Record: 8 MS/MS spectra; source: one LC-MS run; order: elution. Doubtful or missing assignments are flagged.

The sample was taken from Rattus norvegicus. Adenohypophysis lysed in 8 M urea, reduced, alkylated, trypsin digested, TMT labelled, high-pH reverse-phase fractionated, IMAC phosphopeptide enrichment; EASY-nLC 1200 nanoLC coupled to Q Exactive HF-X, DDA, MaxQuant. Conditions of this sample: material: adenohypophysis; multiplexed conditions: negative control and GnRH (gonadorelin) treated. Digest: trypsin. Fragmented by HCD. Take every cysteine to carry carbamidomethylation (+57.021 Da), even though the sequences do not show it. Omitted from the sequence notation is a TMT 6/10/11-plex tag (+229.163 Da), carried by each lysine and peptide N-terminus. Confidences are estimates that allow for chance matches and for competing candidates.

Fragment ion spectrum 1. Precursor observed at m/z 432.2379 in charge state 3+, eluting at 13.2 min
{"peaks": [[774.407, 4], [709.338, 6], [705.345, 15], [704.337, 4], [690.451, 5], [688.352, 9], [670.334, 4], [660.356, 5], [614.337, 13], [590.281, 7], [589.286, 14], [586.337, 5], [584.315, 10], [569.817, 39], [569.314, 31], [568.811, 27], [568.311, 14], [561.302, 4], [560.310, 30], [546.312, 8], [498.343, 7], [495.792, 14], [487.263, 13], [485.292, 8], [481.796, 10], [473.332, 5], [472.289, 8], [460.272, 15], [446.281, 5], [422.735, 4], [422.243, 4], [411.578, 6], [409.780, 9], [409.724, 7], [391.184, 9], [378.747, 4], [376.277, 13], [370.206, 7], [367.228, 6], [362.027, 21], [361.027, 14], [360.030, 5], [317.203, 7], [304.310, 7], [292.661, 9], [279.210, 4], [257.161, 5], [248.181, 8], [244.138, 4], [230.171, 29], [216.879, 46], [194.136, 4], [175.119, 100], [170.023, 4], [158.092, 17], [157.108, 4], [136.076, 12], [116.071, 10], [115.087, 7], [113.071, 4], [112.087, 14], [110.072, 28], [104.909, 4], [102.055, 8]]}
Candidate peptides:
  SPAEPPPAGSR | favoured, 75%
  anything else | outside chance, 25%
Assignments: 102.055: immonium E, 112.087: immonium R-NH3, 157.108: y1-H2O, 158.092: y1-NH3, 175.119: y1, 230.171: cleaved tag, 244.138: y5^2, 292.661: y6^2, 317.203: b1, 485.292: b3, 487.263: y5, 584.315: y6, 586.337: a4, 614.337: b4

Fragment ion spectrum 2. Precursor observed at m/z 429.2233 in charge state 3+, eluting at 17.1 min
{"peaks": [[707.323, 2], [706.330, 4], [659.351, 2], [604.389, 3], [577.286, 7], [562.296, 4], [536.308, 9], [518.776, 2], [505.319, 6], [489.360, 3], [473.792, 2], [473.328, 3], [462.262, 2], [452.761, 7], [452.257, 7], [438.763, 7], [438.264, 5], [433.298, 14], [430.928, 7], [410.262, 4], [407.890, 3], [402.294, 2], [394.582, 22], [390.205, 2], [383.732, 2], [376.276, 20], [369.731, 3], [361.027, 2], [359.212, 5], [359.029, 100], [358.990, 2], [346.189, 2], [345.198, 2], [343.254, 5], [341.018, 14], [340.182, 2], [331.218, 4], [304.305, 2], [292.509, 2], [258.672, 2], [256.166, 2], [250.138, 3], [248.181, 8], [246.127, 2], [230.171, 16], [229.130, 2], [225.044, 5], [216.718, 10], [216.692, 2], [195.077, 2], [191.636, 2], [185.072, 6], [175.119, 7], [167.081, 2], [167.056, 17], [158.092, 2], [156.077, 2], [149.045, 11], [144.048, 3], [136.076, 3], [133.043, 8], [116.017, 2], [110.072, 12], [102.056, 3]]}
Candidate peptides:
  TMDEM(ox)GK | probable, 90%
Formula: C47[13C]8H94N10[15N]2O18S2
Calculated mass: 1284.6460 Da
Protein match: Amine oxidase [flavin-containing] A (Maoa, P21396)
Assignments: 102.056: immonium E, 230.171: cleaved tag, 331.218: b1, 346.189: y4-H2O^2, 376.276: y1, 407.890: precursor-CH4SO^3, 433.298: y2, 462.262: b2, 577.286: b3, 706.330: b4

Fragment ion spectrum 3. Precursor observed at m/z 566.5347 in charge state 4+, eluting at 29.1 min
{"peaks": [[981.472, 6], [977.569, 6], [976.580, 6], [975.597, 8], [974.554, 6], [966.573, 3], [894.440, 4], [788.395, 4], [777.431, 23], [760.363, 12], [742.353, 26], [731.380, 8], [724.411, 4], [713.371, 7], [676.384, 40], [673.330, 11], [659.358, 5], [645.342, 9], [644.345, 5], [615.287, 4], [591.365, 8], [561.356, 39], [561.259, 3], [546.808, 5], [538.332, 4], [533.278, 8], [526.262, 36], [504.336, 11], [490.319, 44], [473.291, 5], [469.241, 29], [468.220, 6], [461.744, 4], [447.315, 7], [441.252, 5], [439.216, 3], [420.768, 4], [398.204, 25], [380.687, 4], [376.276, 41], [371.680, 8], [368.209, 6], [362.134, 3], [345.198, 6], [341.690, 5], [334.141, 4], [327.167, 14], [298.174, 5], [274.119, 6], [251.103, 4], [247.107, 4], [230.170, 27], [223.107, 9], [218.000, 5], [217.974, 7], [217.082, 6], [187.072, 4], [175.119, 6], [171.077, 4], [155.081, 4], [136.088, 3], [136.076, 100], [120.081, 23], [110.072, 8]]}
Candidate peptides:
  ESSPTYSPGFSDSTSGAK | probable, 90%
Formula: C92[13C]8H153N21[15N]2O36
Calculated mass: 2262.1058 Da
Protein match: Microtubule-associated protein 1B (Map1b, P15205)
Assignments: 120.081: immonium F, 136.076: immonium Y, 230.170: cleaved tag, 376.276: y1, 447.315: y2, 504.336: y3, 533.278: b3, 591.365: y4, 713.371: b5-H2O, 731.380: b5, 894.440: b6, 981.472: b7

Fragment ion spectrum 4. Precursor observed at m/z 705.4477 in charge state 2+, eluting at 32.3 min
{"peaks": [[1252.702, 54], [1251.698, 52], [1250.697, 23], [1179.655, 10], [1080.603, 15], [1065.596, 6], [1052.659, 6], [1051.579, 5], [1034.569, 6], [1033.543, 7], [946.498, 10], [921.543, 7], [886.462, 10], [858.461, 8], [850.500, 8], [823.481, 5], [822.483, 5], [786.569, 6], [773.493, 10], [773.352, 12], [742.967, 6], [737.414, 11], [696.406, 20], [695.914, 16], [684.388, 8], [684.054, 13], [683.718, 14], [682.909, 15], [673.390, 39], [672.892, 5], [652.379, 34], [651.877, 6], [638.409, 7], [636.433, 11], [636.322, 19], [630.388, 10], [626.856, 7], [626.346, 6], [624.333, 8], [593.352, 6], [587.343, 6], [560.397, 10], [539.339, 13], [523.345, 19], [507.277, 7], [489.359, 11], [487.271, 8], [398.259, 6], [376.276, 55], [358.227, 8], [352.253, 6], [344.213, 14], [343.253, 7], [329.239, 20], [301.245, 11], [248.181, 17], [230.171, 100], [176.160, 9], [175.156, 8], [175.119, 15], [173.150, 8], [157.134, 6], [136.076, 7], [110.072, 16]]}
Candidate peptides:
  QEHLLALK | secure, 99%
Formula: C59[13C]8H114N14[15N]2O16
Calculated mass: 1408.8808 Da
Assignments: 110.072: immonium H, 230.171: cleaved tag, 358.227: b1, 376.276: y1, 487.271: b2, 489.359: y2, 560.397: y3, 624.333: b3, 737.414: b4, 786.569: y5, 850.500: b5, 921.543: b6, 1052.659: y7

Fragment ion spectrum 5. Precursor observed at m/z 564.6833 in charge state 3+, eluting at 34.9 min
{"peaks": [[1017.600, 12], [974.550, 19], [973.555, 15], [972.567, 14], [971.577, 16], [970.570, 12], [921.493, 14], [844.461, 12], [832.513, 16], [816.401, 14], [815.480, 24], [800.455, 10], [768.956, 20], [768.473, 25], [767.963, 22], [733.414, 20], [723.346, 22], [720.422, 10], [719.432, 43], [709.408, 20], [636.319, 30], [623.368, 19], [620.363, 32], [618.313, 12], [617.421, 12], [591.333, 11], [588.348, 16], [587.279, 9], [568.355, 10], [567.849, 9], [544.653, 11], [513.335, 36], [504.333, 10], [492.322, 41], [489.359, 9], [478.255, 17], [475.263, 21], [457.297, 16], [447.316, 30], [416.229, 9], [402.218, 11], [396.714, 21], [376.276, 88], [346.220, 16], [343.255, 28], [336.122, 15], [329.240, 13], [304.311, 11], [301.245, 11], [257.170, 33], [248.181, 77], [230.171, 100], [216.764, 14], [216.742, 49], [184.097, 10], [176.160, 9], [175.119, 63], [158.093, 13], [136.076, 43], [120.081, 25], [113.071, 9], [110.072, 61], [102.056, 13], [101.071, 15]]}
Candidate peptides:
  LAKPDFDAK | favoured, 70%
  anything else | outside chance, 30%
Assignments: 120.081: immonium F, 230.171: cleaved tag, 343.255: b1, 376.276: y1, 447.316: y2, 492.322: b5^2, 623.368: b7^2, 709.408: y4, 921.493: y6

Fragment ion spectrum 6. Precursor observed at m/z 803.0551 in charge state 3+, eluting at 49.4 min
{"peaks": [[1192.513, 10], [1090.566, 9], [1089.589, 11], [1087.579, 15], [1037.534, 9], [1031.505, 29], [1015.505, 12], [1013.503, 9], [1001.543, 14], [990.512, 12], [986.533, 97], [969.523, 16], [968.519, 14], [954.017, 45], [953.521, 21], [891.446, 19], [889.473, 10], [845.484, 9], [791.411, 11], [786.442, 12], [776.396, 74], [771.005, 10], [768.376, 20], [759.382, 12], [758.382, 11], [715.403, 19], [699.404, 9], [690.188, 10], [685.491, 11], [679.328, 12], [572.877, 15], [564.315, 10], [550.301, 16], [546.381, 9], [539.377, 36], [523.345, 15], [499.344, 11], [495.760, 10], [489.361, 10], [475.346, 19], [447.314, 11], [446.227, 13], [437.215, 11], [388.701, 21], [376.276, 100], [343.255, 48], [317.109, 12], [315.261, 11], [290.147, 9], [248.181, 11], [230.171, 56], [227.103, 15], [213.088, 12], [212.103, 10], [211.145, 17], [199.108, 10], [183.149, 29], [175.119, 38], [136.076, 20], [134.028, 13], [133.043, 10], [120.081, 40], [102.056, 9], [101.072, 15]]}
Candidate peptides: unassigned

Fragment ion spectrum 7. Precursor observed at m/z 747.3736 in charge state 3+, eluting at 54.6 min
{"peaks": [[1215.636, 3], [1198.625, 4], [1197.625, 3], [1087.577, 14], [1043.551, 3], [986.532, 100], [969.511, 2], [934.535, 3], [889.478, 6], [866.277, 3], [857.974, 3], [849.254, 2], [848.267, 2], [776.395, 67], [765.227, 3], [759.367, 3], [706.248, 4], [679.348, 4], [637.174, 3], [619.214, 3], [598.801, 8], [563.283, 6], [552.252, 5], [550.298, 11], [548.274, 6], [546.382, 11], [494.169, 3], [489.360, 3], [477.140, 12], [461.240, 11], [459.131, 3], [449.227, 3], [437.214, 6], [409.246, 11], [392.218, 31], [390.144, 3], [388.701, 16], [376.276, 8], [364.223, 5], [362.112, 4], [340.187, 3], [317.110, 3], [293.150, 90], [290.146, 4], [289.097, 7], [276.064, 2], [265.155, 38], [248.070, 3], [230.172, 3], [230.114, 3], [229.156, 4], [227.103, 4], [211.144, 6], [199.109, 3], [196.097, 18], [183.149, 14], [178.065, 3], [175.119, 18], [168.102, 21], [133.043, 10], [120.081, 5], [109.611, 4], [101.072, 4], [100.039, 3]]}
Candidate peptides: no confident match

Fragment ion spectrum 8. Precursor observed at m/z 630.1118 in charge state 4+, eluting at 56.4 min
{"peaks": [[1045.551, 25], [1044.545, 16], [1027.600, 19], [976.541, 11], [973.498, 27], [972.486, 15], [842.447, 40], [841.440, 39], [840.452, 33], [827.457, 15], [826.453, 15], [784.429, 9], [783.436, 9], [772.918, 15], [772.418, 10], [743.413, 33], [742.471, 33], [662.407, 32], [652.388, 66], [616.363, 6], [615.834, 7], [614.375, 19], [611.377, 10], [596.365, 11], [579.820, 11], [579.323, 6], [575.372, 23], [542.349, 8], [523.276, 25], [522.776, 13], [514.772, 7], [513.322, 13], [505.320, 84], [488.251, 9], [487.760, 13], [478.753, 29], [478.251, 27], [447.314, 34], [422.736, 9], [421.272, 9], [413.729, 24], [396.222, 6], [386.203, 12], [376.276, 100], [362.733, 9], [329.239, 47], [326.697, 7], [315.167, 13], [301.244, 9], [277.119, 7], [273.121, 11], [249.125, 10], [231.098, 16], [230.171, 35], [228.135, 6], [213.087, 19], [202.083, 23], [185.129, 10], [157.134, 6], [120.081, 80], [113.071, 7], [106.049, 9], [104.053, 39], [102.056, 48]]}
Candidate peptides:
  QLASLVADLQSSVSNLSQAK | probable, 90%
Formula: C103[13C]8H191N27[15N]2O36
Calculated mass: 2516.4216 Da
Protein match: Nuclear mitotic apparatus protein 1 (Numa1, F1LW91)
Assignments: 230.171: cleaved tag, 376.276: y1, 447.314: y2, 542.349: b3, 575.372: y3, 611.377: b4-H2O, 662.407: y4, 742.471: b5, 1027.600: b8
Further peaks fit a co-eluting peptide: VPSTETEALASNLMGMFEK (4+, m/z 629.08): 505.320: y2, 513.322: b3, 614.375: b4, 652.388: y3, 743.413: b5, 840.452: y5, 1044.545: b8